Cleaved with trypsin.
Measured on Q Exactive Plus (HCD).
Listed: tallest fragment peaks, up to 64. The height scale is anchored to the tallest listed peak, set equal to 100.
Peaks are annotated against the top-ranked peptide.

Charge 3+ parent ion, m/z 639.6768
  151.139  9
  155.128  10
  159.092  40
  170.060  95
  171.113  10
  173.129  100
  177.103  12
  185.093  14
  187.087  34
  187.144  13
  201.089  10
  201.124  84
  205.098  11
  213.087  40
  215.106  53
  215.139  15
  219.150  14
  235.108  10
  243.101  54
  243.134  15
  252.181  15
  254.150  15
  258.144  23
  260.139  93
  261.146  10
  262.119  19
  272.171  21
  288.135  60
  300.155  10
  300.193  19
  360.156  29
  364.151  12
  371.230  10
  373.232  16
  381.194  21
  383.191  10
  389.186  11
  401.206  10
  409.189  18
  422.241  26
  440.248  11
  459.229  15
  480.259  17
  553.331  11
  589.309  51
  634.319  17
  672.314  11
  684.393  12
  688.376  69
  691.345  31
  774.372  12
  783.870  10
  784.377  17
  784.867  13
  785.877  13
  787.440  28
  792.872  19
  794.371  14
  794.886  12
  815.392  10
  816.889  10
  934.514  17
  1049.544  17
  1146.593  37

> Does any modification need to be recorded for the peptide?
Yes, modified as follows: a heavy SILAC label on K18.

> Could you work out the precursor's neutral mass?
That works out to 1916.009 Da: (m/z − 1.00728) × 3.

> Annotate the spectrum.
155.128 = y1, 173.129 = a2, 201.124 = b2, 258.144 = int. VAS, 300.193 = b3, 360.156 = int. PDF, 364.151 = int. TDF, 371.230 = b4, 373.232 = y3, 401.206 = int. SLAE, 440.248 = b5-18, 553.331 = b6-18, 589.309 = y5, 688.376 = y6, 787.440 = y7, 934.514 = y8, 1049.544 = y9, 1146.593 = y10

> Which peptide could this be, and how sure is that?
SLVASLAEPDFVVTDFAK[+8.0142]
Match confidence: almost certain, 99%

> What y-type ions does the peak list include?
y1, y3, y5, y6, y7, y8, y9 and y10.

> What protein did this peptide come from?
Ubiquitin-like modifier-activating enzyme 1 (UBA1, P22314), residues 305 to 322.